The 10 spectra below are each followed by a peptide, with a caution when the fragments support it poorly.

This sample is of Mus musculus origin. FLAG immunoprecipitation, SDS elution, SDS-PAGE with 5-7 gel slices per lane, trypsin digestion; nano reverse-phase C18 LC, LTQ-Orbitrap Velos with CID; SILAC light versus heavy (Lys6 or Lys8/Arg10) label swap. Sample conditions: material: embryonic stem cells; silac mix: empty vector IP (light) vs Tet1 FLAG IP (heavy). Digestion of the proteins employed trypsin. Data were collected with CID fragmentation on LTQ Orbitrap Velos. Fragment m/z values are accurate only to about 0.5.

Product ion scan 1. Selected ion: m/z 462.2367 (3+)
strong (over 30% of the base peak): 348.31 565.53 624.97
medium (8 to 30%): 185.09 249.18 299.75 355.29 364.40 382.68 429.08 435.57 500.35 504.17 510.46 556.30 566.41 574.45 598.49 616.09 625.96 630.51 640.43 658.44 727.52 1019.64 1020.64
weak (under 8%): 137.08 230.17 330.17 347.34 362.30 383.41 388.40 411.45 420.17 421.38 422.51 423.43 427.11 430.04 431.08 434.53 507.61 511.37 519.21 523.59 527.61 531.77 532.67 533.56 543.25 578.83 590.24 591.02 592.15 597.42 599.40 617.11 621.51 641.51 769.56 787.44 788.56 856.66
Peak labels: 185.09 = y1 +R[+10.0083] | 348.31 = y2 +Y | 598.49 = y4 +HI | 299.75 = y4++ | 727.52 = y5 +E | 364.40 = y5++ | 856.66 = y6 +E | 429.08 = y6++ | 1019.64 = y7 +Y | 574.45 = y8++ +Q | 624.97 = y9++ +T | 658.44 = b5 | 787.44 = b6 +E | 355.29 = y5-H2O++ | 565.53 = y8-H2O++ | 616.09 = y9-H2O++ | 640.43 = b5-H2O | 510.46 = y7++ or b8-H2O++ | 599.40 = y4 isotope | 1020.64 = y7 isotope
Top candidate: K[+8.0142]TQYEEHIYR[+10.0083] (99%)
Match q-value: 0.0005; Order not shown by the fragments: H7-I8

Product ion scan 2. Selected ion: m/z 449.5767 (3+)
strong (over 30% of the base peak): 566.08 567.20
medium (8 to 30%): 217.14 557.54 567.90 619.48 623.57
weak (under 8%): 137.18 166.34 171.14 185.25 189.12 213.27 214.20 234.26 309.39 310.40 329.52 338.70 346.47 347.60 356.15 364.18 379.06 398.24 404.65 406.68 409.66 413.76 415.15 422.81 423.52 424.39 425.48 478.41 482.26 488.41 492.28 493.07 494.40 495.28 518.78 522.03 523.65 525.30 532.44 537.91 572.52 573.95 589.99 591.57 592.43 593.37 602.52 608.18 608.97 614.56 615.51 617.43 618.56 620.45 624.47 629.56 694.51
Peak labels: 309.39 = y3 +GPK[+8.0142] | 423.52 = y4 +N | 619.48 = y6 +PV | 310.40 = y6++ | 566.08 = y10++ | 623.57 = y11++ +D | 217.14 = b2 +TD | 478.41 = b4 +FN | 592.43 = b5 +N | 557.54 = y10-NH3++ | 189.12 = a2 | 620.45 = y6 isotope
Top candidate: TDFNNK[+8.0142]PVNGPK[+8.0142] (99%)
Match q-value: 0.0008; Order not shown by the fragments: F3-N4, P7-V8, G10-K12

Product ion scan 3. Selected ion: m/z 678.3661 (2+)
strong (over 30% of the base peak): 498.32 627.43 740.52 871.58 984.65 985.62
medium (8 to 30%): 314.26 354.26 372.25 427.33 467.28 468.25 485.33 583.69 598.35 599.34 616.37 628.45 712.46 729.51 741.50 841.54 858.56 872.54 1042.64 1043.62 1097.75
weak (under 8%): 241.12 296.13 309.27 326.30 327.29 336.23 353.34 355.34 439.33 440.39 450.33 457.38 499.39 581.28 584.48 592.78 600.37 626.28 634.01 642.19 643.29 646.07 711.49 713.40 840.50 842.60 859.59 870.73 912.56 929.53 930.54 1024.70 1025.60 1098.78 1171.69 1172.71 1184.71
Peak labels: 314.26 = y2 +ER[+10.0083] | 427.33 = y3 +L | 498.32 = y4 +A | 627.43 = y5 +E | 740.52 = y6 +L | 871.58 = y7 +M | 984.65 = y8 +I | 1097.75 = y9 +I | 1184.71 = y10 +S | 372.25 = b4 | 485.33 = b5 +I | 616.37 = b6 +M | 729.51 = b7 +L | 858.56 = b8 +E | 929.53 = b9 +A | 1042.64 = b10 +L | 1171.69 = b11 +E | 241.12 = b3-H2O | 354.26 = b4-H2O | 467.28 = b5-H2O | 598.35 = b6-H2O | 599.34 = b6-NH3 | 711.49 = b7-H2O | 712.46 = b7-NH3 | 840.50 = b8-H2O | 841.54 = b8-NH3 | 912.56 = b9-NH3 | 1024.70 = b10-H2O | 1025.60 = b10-NH3 | 457.38 = a5 | 499.39 = y4 isotope | 600.37 = b6-NH3 isotope | 628.45 = y5 isotope | 713.40 = b7-NH3 isotope | 741.50 = y6 isotope | 842.60 = b8-NH3 isotope | 859.59 = b8 isotope | 872.54 = y7 isotope | 930.54 = b9 isotope | 985.62 = y8 isotope | 1098.78 = y9 isotope | 1172.71 = b11 isotope
Top candidate: GNSIIMLEALER[+10.0083] (99%)
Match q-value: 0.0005; Order not shown by the fragments: G1-N2

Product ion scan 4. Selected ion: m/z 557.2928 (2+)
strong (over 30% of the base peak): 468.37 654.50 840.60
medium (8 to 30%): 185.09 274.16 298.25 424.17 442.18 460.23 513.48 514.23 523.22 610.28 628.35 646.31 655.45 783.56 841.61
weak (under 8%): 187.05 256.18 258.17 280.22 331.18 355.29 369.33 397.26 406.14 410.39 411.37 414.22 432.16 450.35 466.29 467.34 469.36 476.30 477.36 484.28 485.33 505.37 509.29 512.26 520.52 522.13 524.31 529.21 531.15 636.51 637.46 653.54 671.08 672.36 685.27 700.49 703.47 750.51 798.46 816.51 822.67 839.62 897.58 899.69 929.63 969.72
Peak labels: 185.09 = y1 +R[+10.0083] | 298.25 = y2 +L | 411.37 = y3 +L | 468.37 = y4 +G | 654.50 = y6 +VS | 783.56 = y7 +E | 840.60 = y8 +G | 485.33 = y9++ +E | 514.23 = y10++ +G | 274.16 = b3 +SGE | 331.18 = b4 +G | 460.23 = b5 +E | 646.31 = b7 +VS | 703.47 = b8 +G | 816.51 = b9 +L | 929.63 = b10 +L | 280.22 = y2-H2O | 450.35 = y4-H2O | 636.51 = y6-H2O | 256.18 = b3-H2O | 442.18 = b5-H2O | 628.35 = b7-H2O | 685.27 = b8-H2O | 798.46 = b9-H2O | 469.36 = y4 isotope | 655.45 = y6 isotope | 841.61 = y8 isotope
Top candidate: SGEGEVSGLLR[+10.0083] (90%); alternatively SGEGESVGLLR[+10.0083] (5%)
These differ by one swap of neighbours.
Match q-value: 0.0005; Order not shown by the fragments: V6-S7

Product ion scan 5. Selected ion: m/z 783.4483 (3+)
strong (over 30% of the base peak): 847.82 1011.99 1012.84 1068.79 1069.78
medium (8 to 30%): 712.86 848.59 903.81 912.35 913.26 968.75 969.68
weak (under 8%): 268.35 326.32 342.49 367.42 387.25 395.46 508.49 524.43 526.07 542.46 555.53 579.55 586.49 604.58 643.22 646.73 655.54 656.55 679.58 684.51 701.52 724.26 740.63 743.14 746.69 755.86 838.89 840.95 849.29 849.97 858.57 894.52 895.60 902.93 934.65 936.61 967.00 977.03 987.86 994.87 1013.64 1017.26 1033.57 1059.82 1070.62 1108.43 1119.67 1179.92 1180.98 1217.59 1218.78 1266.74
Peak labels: 894.52 = y8 | 1217.59 = y11 +PLI | 847.82 = y15++ | 912.35 = y16++ +E | 968.75 = y17++ +L | 1011.99 = y18++ +S | 1068.79 = y19++ +L | 712.86 = y19+++ | 326.32 = b3 +IVL | 655.54 = b6 +SLE | 903.81 = y16-NH3++ | 895.60 = y8 isotope | 1218.78 = y11 isotope
Top candidate: IVLSLEPLEHPLISSPSFFSK[+8.0142] (90%)
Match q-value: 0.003; Order not shown by the fragments: I1-V2, P7-H10, P11-I13, S14-K21

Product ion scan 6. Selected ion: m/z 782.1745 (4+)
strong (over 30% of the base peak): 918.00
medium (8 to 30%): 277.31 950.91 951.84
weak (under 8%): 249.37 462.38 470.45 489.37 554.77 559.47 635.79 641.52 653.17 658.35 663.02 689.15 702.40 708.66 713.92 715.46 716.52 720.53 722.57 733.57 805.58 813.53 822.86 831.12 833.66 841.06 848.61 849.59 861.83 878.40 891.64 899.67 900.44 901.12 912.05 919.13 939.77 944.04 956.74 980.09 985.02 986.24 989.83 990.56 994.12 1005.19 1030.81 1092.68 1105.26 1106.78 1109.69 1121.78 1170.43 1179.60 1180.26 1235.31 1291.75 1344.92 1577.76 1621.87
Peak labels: 805.58 = y14++ | 1235.31 = y22++ | 950.91 = y26+++ | 277.31 = b2 +IY
Top candidate: IYVPALIFGQLLTSSNYDDDEK[+8.0142]K[+8.0142]VTGGR[+10.0083] (80%)

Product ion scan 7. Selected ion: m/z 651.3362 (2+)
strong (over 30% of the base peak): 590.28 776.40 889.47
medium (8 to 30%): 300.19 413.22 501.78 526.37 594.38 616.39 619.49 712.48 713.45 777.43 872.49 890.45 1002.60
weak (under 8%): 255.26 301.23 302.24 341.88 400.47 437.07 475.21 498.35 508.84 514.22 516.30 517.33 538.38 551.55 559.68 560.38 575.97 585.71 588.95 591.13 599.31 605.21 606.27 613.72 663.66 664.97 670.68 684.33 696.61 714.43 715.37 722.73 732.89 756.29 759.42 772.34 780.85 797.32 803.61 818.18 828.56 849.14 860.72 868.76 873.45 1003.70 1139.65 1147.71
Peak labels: 302.24 = y2 +M[+15.9949]K[+8.0142] | 590.28 = y4 +C[+57.0215]Q | 776.40 = y5 +W | 889.47 = y6 +L | 1002.60 = y7 +L | 501.78 = y7++ | 300.19 = b3 +DAL | 526.37 = b5 +LL | 712.48 = b6 +W | 872.49 = b7 +C[+57.0215] | 1147.71 = b9 +QM[+15.9949] | 759.42 = y5-NH3 | 498.35 = a5 | 413.22 = b4 or y3-NH3 | 591.13 = y4 isotope | 713.45 = b6 isotope | 777.43 = y5 isotope | 873.45 = b7 isotope | 890.45 = y6 isotope | 1003.70 = y7 isotope
Top candidate: DALLLWC[+57.0215]QM[+15.9949]K[+8.0142] (99%)
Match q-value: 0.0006; Order not shown by the fragments: D1-L3

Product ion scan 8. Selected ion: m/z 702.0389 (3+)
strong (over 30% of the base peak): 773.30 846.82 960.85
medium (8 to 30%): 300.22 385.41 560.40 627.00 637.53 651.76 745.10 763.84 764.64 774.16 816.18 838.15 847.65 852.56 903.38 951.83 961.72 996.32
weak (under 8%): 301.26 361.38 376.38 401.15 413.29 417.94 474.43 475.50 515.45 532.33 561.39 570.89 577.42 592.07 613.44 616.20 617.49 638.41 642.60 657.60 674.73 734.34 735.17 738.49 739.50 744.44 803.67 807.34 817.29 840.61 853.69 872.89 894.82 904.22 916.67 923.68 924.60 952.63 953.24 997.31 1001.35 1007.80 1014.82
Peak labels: 361.38 = y3 +SVR | 474.43 = y4 +I | 637.53 = y5 +Y | 738.49 = y6 +T | 852.56 = y7 +N | 923.68 = y8 +A | 651.76 = y11++ +AH[+57.0215]L | 744.44 = y12++ +W | 773.30 = y13++ +G | 846.82 = y14++ +F | 903.38 = y15++ +L | 960.85 = y16++ +D | 996.32 = y17++ +A | 300.22 = b3 +LAD | 413.29 = b4 +L | 560.40 = b5 +F | 617.49 = b6 +G | 627.00 = b11++ | 816.18 = b14++ +NTY | 385.41 = a4 | 561.39 = b5 isotope | 638.41 = y5 isotope | 739.50 = y6 isotope | 853.69 = y7 isotope
Top candidate: LADLFGWAH[+57.0215]LANTYISVR (70%)

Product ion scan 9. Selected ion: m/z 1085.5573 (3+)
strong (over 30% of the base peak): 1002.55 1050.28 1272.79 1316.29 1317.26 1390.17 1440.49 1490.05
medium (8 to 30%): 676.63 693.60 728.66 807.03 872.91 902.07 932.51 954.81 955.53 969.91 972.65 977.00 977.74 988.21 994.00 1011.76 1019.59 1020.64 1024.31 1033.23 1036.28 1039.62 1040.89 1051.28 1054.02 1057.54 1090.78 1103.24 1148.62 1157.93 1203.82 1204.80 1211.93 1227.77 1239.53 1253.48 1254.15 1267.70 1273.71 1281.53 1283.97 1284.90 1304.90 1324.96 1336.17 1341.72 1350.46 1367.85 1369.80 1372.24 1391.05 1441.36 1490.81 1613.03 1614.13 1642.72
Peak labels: 676.63 = y6 | 977.74 = y8 +WD | 1090.78 = y9 +I | 1203.82 = y10 +I | 1317.26 = y11 +I | 1613.03 = y14 +PQA | 807.03 = y14++ | 1272.79 = y22++ | 1316.29 = y23++ +S | 1390.17 = y24++ +F | 1440.49 = y25++ +T | 1490.05 = y26++ +V | 994.00 = y26+++ | 1284.90 = b11 | 1642.72 = b14 +QDD | 693.60 = b6-H2O | 1204.80 = y10 isotope | 1614.13 = y14 isotope
Top candidate: YLVTFSPLM[+15.9949]DTQDDPQAIIIWDILTGHK[+8.0142] (90%)
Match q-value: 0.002; Order not shown by the fragments: Y1-L2, P7-T11, Q12-D14, P15-A17, W21-D22, I23-K28

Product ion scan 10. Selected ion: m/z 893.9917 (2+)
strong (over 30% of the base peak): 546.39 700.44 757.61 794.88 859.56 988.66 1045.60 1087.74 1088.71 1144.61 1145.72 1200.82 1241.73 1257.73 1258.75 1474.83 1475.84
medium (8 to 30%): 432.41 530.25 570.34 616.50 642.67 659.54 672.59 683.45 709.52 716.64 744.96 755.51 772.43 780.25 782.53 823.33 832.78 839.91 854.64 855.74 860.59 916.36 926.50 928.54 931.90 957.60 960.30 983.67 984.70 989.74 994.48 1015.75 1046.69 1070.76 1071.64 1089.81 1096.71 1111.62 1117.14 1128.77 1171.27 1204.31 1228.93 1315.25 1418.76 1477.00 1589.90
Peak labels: 432.41 = y3 +WVK | 546.39 = y4 +N | 659.54 = y5 +L | 772.43 = y6 +I | 859.56 = y7 +S | 988.66 = y8 +E | 1087.74 = y9 +V | 1200.82 = y10 +I | 1257.73 = y11 +G | 709.52 = y12++ +C[+57.0215] | 1474.83 = y13 +G | 794.88 = y14++ +I | 530.25 = b5 | 700.44 = b7 +GI | 928.54 = b9 +VE | 1128.77 = b11 +SI | 1241.73 = b12 +L | 755.51 = y6-NH3 | 860.59 = y7 isotope | 989.74 = y8 isotope | 1088.71 = y9 isotope | 1475.84 = y13 isotope
Top candidate: [+57.0215]-AAIGC[+57.0215]GIVESILNWVK (55%)